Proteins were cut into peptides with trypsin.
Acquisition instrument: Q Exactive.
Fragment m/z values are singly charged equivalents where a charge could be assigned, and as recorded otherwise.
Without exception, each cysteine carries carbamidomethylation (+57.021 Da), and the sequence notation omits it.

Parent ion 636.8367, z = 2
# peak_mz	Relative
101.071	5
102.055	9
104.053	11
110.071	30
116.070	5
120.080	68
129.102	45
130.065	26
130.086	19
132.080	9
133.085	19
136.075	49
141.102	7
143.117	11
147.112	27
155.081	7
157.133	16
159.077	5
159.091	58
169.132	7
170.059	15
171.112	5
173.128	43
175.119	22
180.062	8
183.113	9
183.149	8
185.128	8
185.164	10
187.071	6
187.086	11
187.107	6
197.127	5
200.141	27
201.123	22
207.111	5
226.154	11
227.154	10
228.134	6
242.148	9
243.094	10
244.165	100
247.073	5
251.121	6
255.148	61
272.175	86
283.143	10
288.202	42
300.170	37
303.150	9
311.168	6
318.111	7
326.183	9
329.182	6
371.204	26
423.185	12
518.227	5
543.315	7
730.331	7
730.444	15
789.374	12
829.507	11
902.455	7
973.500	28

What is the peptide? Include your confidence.
WLAIMDALDPK - confident, 99%

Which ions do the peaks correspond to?
y2	244.165
a2	272.175
imm. W	159.091
y1-H2O	129.102
b2	300.170
y9	973.500
y1	147.112
b3	371.204
y1-NH3	130.086
y7	789.374
imm. M	104.053
y2-H2O	226.154
internal MDA	318.111
y5	543.315
y8	902.455

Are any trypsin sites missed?
Zero missed sites.

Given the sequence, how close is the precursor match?
Against the calculated m/z of 636.8365, the error is +0.4 ppm.

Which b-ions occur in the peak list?
b2 and b3.

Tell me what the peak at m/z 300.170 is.
For m/z 300.170, the assignment is b2: the first 2 residues (WL), charge 1+.